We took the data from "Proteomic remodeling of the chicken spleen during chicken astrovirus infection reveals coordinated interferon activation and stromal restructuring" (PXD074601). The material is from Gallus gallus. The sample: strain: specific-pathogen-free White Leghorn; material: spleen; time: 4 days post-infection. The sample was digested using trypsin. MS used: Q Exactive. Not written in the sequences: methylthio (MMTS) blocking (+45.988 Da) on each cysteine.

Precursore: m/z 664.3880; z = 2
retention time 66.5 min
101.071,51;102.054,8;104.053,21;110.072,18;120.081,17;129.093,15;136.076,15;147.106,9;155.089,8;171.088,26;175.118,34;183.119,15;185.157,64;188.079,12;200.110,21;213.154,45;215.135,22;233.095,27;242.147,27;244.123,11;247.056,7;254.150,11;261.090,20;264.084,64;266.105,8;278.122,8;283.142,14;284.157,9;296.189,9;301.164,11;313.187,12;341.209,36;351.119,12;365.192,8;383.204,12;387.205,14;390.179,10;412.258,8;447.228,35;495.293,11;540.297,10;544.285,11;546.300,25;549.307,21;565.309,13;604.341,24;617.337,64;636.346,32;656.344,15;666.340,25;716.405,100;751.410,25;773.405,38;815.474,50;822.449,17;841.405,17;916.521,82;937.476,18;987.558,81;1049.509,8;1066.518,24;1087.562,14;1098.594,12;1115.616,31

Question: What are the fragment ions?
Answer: {"y8": 716.405, "y10": 916.521, "y11": 987.558, "y7": 617.337, "Imm-Q": 101.071, "y9": 815.474, "y5": 447.228, "y1": 175.118, "y12": 1115.616, "y6": 546.300, "y12-H2O^2": 549.307, "y12-NH3": 1098.594, "int(LQA)": 313.187, "b5-H2O": 495.293, "b4": 412.258}

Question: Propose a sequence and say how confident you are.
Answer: VLQATVVAVGSGAR 99%
Likely also present: MEEDAFSATAVR [z=2] - b2 261.090, y6 604.341, y7 751.410, y8 822.449, y9 937.476, y10 1066.518